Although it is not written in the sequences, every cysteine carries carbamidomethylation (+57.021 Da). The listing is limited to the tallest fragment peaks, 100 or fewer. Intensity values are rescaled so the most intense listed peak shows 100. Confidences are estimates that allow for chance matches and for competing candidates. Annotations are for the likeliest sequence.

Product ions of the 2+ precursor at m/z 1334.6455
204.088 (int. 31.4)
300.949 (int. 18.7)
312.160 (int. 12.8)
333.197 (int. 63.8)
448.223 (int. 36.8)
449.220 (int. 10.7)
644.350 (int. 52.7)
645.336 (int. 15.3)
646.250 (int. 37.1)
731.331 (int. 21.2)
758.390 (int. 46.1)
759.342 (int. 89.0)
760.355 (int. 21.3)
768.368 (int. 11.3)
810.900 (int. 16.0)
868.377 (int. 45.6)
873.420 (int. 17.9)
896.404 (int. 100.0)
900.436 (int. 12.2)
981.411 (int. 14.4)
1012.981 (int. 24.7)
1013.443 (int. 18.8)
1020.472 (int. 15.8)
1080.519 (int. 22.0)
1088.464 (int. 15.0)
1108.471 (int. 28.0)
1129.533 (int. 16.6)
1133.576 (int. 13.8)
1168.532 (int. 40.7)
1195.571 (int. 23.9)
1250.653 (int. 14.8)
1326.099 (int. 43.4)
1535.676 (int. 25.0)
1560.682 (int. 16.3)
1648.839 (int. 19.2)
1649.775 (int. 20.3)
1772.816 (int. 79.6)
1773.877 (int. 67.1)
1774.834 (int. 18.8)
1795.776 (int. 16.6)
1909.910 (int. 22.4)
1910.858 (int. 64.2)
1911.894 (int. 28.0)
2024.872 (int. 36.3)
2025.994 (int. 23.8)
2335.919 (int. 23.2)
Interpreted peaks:
b7+ 896.404
b6+ 759.342
b15+ 1910.858
y2+ 333.197
y5+ 644.350
y6+ 758.390
p-NH3++ 1326.099
b19++ 1168.532
b5+ 646.250
y3+ 448.223
b9+ 1108.471
b12+ 1535.676
y19++ 1195.571
y15+ 1909.910
y17++ 1080.519
y7+ 873.420
y8+ 1020.472
y9+ 1133.576
Putative peptide: YDTEHLHPDLWQIFDNPVDWK
Certainty: 0.99
Molecular formula: C125H170N30O36 | Matched intensity: 53% | Backbone bonds with an ion: 13 of 20 | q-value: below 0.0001 | Protein match: Multifunctional procollagen lysine hydroxylase and glycosyltransferase LH3 (PLOD3, O60568) | Protein positions: 521-541 | Species: Homo sapiens | Precursor neutral mass: 2667.276 Da | Order not shown by the fragments: Y1-D2, T3-E4, P8-D9, L10-Q12, P17-V18, W20-K21

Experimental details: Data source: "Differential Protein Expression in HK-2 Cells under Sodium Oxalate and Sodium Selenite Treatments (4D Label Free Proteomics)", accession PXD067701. The sample was taken from Homo sapiens. Recorded for this sample: strain: HK-2; material: cells. Proteins were digested with trypsin. The fragmentation method was HCD, and the measurements were made on Q Exactive.